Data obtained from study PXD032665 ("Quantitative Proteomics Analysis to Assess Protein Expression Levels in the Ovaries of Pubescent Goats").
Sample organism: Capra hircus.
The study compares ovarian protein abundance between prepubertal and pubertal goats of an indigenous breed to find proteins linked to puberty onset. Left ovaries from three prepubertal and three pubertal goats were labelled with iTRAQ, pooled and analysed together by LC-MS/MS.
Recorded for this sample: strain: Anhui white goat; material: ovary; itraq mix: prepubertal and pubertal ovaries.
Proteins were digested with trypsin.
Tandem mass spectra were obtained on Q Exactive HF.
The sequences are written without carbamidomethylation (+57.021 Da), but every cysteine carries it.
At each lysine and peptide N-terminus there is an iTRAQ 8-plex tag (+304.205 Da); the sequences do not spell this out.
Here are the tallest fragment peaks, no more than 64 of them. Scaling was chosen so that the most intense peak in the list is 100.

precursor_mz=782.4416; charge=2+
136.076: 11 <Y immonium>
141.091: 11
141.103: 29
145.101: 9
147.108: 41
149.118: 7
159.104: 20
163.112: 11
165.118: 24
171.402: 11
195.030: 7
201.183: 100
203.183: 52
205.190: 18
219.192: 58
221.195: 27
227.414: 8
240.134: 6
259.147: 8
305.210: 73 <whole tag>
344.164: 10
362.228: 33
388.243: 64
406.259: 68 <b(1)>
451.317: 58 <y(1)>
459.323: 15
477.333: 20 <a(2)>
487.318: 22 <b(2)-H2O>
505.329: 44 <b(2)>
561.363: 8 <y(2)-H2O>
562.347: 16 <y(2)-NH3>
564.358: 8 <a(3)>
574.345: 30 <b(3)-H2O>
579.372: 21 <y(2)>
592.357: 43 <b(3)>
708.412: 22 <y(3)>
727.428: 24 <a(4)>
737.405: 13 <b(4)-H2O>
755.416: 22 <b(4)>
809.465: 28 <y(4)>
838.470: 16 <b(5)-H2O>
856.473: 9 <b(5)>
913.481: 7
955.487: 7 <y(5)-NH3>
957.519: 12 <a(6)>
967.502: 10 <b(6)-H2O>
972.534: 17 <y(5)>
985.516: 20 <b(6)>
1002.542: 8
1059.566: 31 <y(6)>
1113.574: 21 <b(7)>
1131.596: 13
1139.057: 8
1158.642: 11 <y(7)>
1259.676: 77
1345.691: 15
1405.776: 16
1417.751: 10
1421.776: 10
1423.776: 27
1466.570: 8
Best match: TVSYTEQK (99%)
PTMs: only the fixed ones; Formula: C55[13C]14H114N16[15N]2O22; Theoretical neutral mass: 1562.8765 Da; Cleavages seen: 7 of 7; Precursor neutral mass: 1562.869 Da; Residues the ladder does not order: none